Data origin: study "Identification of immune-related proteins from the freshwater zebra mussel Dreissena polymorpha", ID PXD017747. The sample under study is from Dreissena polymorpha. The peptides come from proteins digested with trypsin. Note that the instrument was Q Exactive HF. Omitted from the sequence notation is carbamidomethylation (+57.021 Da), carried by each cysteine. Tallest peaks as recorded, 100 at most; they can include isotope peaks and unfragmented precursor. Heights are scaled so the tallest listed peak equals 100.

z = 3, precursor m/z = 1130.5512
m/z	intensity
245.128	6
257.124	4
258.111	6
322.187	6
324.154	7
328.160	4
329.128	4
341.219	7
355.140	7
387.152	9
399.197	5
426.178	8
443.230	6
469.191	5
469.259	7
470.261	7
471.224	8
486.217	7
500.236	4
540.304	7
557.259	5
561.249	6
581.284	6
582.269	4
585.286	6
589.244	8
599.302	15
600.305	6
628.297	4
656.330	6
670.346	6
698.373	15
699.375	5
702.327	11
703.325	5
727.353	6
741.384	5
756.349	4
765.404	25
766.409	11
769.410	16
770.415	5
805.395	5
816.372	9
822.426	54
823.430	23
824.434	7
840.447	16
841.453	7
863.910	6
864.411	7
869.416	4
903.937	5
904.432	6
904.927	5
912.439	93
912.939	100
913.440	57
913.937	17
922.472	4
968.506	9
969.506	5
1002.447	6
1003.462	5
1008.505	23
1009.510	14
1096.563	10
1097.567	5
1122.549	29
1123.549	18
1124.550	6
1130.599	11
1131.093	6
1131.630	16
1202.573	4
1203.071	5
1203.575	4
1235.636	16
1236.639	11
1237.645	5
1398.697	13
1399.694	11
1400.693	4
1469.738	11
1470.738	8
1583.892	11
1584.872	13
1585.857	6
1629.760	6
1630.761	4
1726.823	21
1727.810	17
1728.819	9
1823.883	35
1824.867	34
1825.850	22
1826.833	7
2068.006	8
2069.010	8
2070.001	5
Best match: IVQEEVAAQQPEPFPPCAYLNWGPGAAFFR, probability 99%
Chemical formula: C158H225N39O43S; Error: -0.6 ppm; Explained intensity: 78%; Bonds covered: 21 of 29; Protein's organism: Dreissena polymorpha; Measured neutral mass: 3388.632 Da
Fragment assignments:
245.128	internal PF
257.124	internal QQ
258.111	internal QE
322.187	y(2)
324.154	internal PEP
328.160	internal AQQ
329.128	internal PCA
341.219	b(3)
387.152	internal QEE
399.197	internal AAQQ
426.178	internal PPCA
469.259	y(3)
470.261	b(4)
471.224	internal PEPF
486.217	internal VQEE
589.244	internal PPCAY
599.302	b(5)
600.305	b(5)+i
698.373	b(6)
699.375	b(6)+i
702.327	internal PPCAYL
703.325	internal PPCAYL+i
765.404	y(7)
766.409	y(7)+i
769.410	b(7)
770.415	b(7)+i
805.395	y(8)-NH3
822.426	y(8)
823.430	y(8)+i
824.434	y(8)+2i
840.447	b(8)
841.453	b(8)+i
863.910	y(15)(2+)
864.411	y(15)(2+)+i
903.937	y(16)-NH3(2+)
904.432	y(16)-NH3(2+)+i
904.927	y(16)-NH3(2+)+2i
912.439	y(16)(2+)
912.939	y(16)(2+)+i
913.440	y(16)(2+)+2i
913.937	y(16)(2+)+3i
968.506	b(9)
969.506	b(9)+i
1008.505	y(9)
1009.510	y(9)+i
1096.563	b(10)
1097.567	b(10)+i
1122.549	y(10)
1123.549	y(10)+i
1124.550	y(10)+2i
1202.573	y(21)-H2O(2+)
1203.071	y(21)-H2O(2+)+i
1203.575	y(21)-H2O(2+)+2i
1235.636	y(11)
1236.639	y(11)+i
1237.645	y(11)+2i
1398.697	y(12)
1399.694	y(12)+i
1400.693	y(12)+2i
1469.738	y(13)
1470.738	y(13)+i
1629.760	y(14)
1630.761	y(14)+i
1726.823	y(15)
1823.883	y(16)
2068.006	y(18)
2069.010	y(18)+i
2070.001	y(18)+2i